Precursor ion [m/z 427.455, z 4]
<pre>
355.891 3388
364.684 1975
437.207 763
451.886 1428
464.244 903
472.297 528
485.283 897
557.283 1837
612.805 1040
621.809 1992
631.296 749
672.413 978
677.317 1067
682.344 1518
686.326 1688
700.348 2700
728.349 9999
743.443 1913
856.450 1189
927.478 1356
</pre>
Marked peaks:
- 464.244: y8 2+
- 557.283: y9 2+
- 612.805: y10-H2O 2+
- 621.809: y10 2+
- 631.296: y5
- 677.317: y11-H2O 2+
- 686.326: y11 2+
- 728.349: y6
- 856.450: y7
- 927.478: y8
First choice: TSFEEWAKPGHFS[+27.9949]R
Match confidence: 0.85
Alternative assignments: none of these [0.15]
Chemical formula: C78H107N21O23 | Calculated monoisotopic mass: 1705.7849 Da | Intensity explained: 58% | Cleavages seen: 7 of 13 | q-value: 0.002 | Protein match: Photosystem I P700 chlorophyll a apoprotein A1 (psaA, P56766) | Position in protein: 21-34 | Neutral mass: 1705.791 Da | Order not shown by the fragments: T1-F3, G10-R14

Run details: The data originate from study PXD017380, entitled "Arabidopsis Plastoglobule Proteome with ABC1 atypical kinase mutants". Sample species: Arabidopsis thaliana. Proteolysis: trypsin. The instrument was Q Exactive.